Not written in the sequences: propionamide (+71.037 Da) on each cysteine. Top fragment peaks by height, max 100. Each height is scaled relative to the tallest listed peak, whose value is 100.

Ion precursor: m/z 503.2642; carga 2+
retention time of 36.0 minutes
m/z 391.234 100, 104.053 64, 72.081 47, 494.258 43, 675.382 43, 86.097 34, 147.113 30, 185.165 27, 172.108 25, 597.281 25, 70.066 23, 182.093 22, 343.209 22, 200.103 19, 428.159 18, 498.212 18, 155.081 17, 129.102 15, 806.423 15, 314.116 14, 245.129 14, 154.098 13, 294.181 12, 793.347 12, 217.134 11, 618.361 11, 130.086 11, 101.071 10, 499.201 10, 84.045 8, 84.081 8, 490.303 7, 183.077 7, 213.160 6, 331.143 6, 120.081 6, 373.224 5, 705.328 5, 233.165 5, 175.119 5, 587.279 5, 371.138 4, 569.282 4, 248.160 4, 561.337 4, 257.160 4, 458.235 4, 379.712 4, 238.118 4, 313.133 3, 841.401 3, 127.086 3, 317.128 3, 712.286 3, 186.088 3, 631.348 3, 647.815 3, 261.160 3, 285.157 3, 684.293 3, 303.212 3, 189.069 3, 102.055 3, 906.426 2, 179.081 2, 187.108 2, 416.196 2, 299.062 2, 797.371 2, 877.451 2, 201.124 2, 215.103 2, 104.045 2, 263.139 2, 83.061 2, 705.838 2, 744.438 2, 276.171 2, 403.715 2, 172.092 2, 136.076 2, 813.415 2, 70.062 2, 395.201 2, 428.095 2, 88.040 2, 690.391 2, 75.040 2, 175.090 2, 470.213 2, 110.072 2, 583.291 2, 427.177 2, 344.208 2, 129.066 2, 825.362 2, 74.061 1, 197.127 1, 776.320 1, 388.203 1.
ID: QAMGGAVPFK
Confidence in the match: secure
Alternative assignments: n/a
Modifications: none | Formula: C45H72N12O12S | Error: +2.5 ppm | Taxon: Bos taurus | Order not fixed by the main ion series: Q1-A2
Fragment assignments: 70.066 = Imm-P | 72.081 = Imm-V | 84.045 = Imm-Q-NH3 | 84.081 = Imm-K-NH3 | 101.071 = a1 | 104.053 = Imm-M | 120.081 = Imm-F | 129.066 = GA internal | 129.102 = y1-H2O | 130.086 = y1-NH3 | 147.113 = y1 | 172.108 = a2 | 182.093 = b2-H2O | 183.077 = b2-NH3 | 186.088 = GGA internal | 189.069 = MG internal | 197.127 = VP internal | 200.103 = b2 | 217.134 = PF-CO internal | 245.129 = PF internal | 276.171 = y2-H2O | 285.157 = GGAV internal | 294.181 = y2 | 313.133 = b3-H2O | 314.116 = b3-NH3 | 317.128 = AMGG internal | 331.143 = b3 | 371.138 = b4-NH3 | 373.224 = y3-H2O | 391.234 = y3 | 395.201 = y8-NH3++ | 403.715 = y8++ | 427.177 = b5-H2O | 428.159 = b5-NH3 | 490.303 = y4 | 494.258 = p-H2O++ | 498.212 = b6-H2O | 499.201 = b6-NH3 | 561.337 = y5 | 597.281 = b7-H2O | 618.361 = y6 | 675.382 = y7 | 806.423 = y8 | 841.401 = b9-H2O

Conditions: Organism(s): Bos taurus. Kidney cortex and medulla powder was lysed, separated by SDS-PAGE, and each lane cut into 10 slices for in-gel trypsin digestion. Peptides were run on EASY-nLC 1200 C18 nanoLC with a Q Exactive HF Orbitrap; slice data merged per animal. Enzymatic digestion was performed using trypsin. These spectra were measured on Q Exactive HF.